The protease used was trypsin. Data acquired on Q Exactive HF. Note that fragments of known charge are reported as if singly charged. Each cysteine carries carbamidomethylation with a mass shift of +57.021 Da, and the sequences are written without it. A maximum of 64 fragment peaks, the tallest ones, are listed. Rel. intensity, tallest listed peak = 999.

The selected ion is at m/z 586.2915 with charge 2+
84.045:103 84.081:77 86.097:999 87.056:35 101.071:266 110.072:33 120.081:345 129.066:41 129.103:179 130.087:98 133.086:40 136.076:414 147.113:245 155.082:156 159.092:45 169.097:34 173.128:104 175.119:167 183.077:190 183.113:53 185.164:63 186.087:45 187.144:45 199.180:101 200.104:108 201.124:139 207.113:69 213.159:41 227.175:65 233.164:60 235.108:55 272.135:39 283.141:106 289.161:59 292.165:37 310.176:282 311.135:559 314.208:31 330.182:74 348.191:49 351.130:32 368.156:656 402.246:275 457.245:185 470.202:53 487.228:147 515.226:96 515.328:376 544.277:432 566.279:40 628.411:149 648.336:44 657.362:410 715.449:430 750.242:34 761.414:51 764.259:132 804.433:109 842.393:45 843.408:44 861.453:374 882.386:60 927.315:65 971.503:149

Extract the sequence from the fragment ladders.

The precursor ion (m/z 586.2915, charge 2+) has a neutral mass of 1170.568 Da.

y-ion series, C-terminus onward, starting at 19.018 (water plus a proton):
y1 147.113: +128.095 = K
y2 310.176: +163.063 = Y
y3 457.245: +147.069 = F
y4 544.277: +87.032 = S
y5 657.362: +113.085 = L/I
y6 804.433: +147.071 = F
y7 861.453: +57.020 = G
Mass difference, last y ion to MH+: 310.12 = possibly F + Y

b ladder, starting at 1.007 for a proton, read from the N-terminus:
b? 183.077: +182.070 = a stretch of undetermined residues
b? 311.135: +128.058 = Q
b? 368.156: +57.021 = G
b? 515.226: +147.070 = F

Partial sequence: [182.070]QGFLSFYK. Each L may be isoleucine.

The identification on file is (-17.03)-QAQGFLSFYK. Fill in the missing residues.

182.070: (-17.03)-QA, 182.069 by calculation
Calculated mass 1170.571 Da; observed 1170.568 Da.

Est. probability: 99%
Peak identities: {"y1": 147.113, "y2": 310.176, "y3": 457.245, "y4": 544.277, "y5": 657.362, "y6": 804.433, "y7": 861.453, "b2": 183.077, "b3": 311.135, "b4": 368.156, "b5": 515.226, "y1-H2O": 129.103, "y1-NH3": 130.087, "y2-H2O": 292.165, "y8-H2O": 971.503, "b4-NH3": 351.130, "a1": 84.045, "a2": 155.082, "a3": 283.141, "a5": 487.228, "int. LS-CO": 173.128, "int. LS-H2O": 183.113, "int. QG": 186.087, "int. AQ": 200.104, "int. LS": 201.124, "int. SF-CO": 207.113, "int. SF": 235.108, "int. FLS-H2O": 330.182, "int. FLS": 348.191, "imm. K-NH3": 84.081, "imm. L/I": 86.097, "imm. Q": 101.071, "imm. F": 120.081, "imm. Y": 136.076}